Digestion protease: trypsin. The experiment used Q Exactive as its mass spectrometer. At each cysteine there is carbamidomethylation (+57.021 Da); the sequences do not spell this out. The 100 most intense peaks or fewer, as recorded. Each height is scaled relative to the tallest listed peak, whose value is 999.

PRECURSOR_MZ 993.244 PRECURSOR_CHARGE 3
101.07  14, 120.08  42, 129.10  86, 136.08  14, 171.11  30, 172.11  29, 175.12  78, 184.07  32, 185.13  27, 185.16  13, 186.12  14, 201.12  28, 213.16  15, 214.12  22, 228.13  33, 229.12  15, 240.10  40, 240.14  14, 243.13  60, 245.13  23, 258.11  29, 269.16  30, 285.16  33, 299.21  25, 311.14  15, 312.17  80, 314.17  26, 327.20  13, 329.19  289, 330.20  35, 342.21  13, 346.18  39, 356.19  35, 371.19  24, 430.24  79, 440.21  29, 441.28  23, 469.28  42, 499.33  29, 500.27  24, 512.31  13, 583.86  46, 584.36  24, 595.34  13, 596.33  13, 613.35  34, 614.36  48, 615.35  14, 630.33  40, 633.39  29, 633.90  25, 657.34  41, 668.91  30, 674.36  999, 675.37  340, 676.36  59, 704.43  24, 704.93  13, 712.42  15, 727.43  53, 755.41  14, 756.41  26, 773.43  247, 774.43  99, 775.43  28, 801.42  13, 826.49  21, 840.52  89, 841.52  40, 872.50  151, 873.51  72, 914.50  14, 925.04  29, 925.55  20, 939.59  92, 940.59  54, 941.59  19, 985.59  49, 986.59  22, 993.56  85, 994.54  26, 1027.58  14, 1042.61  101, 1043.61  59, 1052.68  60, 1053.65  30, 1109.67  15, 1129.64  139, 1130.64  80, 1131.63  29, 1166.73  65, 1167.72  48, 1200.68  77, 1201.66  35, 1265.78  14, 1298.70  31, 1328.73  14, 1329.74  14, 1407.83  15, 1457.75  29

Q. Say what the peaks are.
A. imm. Q = 101.07 | imm. F = 120.08 | int LG = 171.11 | y1 = 175.12 | int LA = 185.13 | int IV-CO = 185.16 | int SL = 201.12 | int IV = 213.16 | int GGV = 214.12 | int LGG = 228.13 | int DL = 229.12 | int EQ-H2O = 240.10 | int LE = 243.13 | int PF = 245.13 | int EQ = 258.11 | int GGVA = 285.16 | y3-NH3 = 312.17 | int ALE = 314.17 | int VLGG = 327.20 | y3 = 329.19 | y3 M+1 = 330.20 | int PFT = 346.18 | int LEQ = 371.19 | y4 = 430.24 | b5 = 499.33 | b12++ = 583.86 | b12++ M+1 = 584.36 | b6-H2O = 596.33 | b6 = 614.36 | b13++ = 633.39 | b13++ M+1 = 633.90 | y6-NH3 = 657.34 | b14++ = 668.91 | y6 = 674.36 | y6 M+1 = 675.37 | y6 M+2 = 676.36 | b15++ = 704.43 | b15++ M+1 = 704.93 | b7 = 727.43 | y7-H2O = 755.41 | y7-NH3 = 756.41 | y7 = 773.43 | y7 M+1 = 774.43 | y7 M+2 = 775.43 | b8 = 840.52 | b8 M+1 = 841.52 | y8 = 872.50 | y8 M+1 = 873.51 | b19++ = 925.04 | b19++ M+1 = 925.55 | b9 = 939.59 | b9 M+1 = 940.59 | b9 M+2 = 941.59 | y9 = 985.59 | y9 M+1 = 986.59 | y10 = 1042.61 | y10 M+1 = 1043.61 | b10 = 1052.68 | b11 = 1109.67 | y11 = 1129.64 | y11 M+1 = 1130.64 | b12 = 1166.73 | b12 M+1 = 1167.72 | y12 = 1200.68 | b13 = 1265.78 | y13 = 1328.73 | y13 M+1 = 1329.74 | y14 = 1457.75

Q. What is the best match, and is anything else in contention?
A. KVSLADLIVLGGVAALEQASGLVVPFTPGR (near certain)

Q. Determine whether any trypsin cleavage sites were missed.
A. The peptide has 1, after K1.

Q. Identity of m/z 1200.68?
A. At m/z 1200.68 the ion is y12, which denotes the last 12 residues (ASGLVVPFTPGR), charge 1+.